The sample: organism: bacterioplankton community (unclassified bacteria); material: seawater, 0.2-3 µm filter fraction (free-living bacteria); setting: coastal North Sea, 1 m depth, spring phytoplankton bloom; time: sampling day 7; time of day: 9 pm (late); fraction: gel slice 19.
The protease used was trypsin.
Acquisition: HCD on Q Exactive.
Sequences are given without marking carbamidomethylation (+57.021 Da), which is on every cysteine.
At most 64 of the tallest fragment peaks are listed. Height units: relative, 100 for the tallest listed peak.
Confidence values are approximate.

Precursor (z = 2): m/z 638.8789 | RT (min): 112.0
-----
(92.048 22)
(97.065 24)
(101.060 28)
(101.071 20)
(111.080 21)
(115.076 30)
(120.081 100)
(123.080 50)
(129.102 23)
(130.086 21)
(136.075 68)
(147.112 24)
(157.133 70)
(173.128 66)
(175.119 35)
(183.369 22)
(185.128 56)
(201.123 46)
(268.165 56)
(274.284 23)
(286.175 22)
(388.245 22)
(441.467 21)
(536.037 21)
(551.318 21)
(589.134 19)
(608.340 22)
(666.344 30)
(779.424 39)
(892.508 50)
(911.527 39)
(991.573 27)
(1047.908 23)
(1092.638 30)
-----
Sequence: ALTVLLDYLQK, 99%
Calculated monoisotopic mass: 1275.7438 Da; Error: -0.5 ppm; Measured neutral mass: 1275.743 Da
Peaks accounted for: 147.112 (y1 +K), 551.318 (y4 +YLQ), 666.344 (y5 +D), 779.424 (y6 +L), 892.508 (y7 +L), 991.573 (y8 +V), 1092.638 (y9 +T), 185.128 (b2 +AL), 286.175 (b3 +T), 129.102 (y1-H2O), 130.086 (y1-NH3), 268.165 (b3-H2O), 157.133 (a2), 173.128 (internal-TV-CO), 201.123 (internal-TV), 101.071 (imm. Q), 136.075 (imm. Y)